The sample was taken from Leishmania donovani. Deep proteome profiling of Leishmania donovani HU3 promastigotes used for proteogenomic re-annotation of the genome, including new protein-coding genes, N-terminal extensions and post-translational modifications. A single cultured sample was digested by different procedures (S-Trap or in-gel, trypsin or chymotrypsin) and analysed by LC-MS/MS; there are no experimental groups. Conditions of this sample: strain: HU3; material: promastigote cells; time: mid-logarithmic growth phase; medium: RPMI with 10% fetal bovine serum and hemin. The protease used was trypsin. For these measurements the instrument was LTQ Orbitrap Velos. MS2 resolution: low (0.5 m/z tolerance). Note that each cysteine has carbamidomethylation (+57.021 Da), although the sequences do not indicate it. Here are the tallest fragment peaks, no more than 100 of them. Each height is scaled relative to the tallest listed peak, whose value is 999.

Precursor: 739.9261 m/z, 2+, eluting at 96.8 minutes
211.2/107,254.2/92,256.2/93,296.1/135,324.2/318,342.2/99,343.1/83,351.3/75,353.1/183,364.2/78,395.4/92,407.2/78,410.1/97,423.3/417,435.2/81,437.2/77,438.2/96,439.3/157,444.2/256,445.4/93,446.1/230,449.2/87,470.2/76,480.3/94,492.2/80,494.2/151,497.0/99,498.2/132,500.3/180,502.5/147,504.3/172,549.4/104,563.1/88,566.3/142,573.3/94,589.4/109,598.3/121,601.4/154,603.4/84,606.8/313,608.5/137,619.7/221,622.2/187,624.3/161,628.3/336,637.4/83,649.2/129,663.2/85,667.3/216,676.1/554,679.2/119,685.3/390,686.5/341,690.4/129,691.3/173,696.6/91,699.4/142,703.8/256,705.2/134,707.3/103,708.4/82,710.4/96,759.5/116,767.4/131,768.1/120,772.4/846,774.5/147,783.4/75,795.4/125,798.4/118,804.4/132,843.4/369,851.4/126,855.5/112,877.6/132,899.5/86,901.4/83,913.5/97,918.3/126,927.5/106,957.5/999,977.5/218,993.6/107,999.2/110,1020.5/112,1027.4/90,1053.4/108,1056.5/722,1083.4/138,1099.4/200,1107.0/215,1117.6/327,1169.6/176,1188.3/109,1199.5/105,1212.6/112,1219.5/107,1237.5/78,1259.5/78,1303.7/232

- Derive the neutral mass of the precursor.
  First m/z − 1.00728, then × 2: 1477.838 Da.

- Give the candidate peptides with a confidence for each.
  VPLIVNASGPSPATR
P(correct): 0.99
Not ruled out: none close

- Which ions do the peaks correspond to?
  b4: 423.3
y4: 444.2
y4 M+1: 445.4
y10-H2O(2+): 470.2
b5-H2O: 504.3
a6: 608.5
y6: 628.3
y7-H2O: 667.3
y7: 685.3
b7-NH3 or y14(2+): 690.4
y8: 772.4
y9: 843.4
b9: 851.4
y10: 957.5
y11: 1056.5
y12: 1169.6

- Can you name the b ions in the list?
  b4 and b9.

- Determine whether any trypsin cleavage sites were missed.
  No missed sites.